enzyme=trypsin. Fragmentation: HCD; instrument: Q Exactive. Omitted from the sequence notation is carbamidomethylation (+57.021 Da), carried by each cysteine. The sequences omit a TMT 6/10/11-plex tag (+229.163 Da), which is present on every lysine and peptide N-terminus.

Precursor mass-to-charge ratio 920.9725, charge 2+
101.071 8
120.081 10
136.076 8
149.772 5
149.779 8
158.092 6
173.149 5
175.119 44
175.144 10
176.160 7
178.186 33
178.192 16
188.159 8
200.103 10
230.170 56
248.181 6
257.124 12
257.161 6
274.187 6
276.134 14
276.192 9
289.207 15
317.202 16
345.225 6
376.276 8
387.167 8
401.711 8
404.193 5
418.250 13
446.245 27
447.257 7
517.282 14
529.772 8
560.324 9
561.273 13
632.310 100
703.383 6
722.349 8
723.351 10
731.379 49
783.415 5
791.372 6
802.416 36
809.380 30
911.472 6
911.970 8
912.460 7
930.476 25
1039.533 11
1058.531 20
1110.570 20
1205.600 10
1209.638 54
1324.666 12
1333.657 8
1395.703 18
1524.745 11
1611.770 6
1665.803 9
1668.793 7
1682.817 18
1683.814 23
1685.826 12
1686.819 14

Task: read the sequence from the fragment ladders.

At charge 2+, a precursor m/z of 920.9725 gives a neutral mass of 1839.930 Da.

y-ion series, C-terminus onward, starting at 19.018 (water plus a proton):
y1 175.119: +156.101 = R
y2 274.187: +99.068 = V
y3 345.225: +71.038 = A
y ion 783.415: +438.190 = an unassigned stretch
y ion 911.472: +128.057 = Q
y ion 1039.533: +128.061 = Q
y ion 1110.570: +71.037 = A
y ion 1209.638: +99.068 = V
y ion 1324.666: +115.028 = D
y ion 1395.703: +71.037 = A
y ion 1524.745: +129.042 = E
Spacing between the final y ion and MH+: 316.19 = S with the terminal +229.16

b series from the N-terminal end, starting value H+ (1.007):
b1 317.202: +316.195 = S with the terminal +229.16
b2 446.245: +129.043 = E
b3 517.282: +71.037 = A
b4 632.310: +115.028 = D
b5 731.379: +99.069 = V
b6 802.416: +71.037 = A
b7 930.476: +128.060 = Q
b8 1058.531: +128.055 = Q
b9 1205.600: +147.069 = F
b10 1333.657: +128.057 = Q

Given the precursor mass, the b ion at 1333.657 and the y ion at 345.225 break bonds that are 163.06 apart: Y

Calculated mass 1839.932 Da; matched peptide SEADVAQQFQYAVR.

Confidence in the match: very strong
Ion assignments: 632.310 = b4, 230.170 = cleaved tag, 1209.638 = y10, 731.379 = b5, 175.119 = y1, 802.416 = b6, 446.245 = b2, 930.476 = b7, 1110.570 = y9, 1058.531 = b8, 1395.703 = y12, 317.202 = b1, 289.207 = a1, 276.134 = int. QF, 517.282 = b3, 418.250 = a2, 1324.666 = y11, 257.124 = int. QQ, 1039.533 = y8, 1524.745 = y13, 200.103 = int. AQ, 1205.600 = b9, 120.081 = imm. F, 1333.657 = b10, 136.076 = imm. Y, 911.970 = p-H2O^2, 101.071 = imm. Q, 912.460 = p-NH3^2, 911.472 = y7, 158.092 = y1-NH3, 257.161 = y2-NH3, 345.225 = y3, 703.383 = a5, 274.187 = y2, 404.193 = int. QQF, 783.415 = y6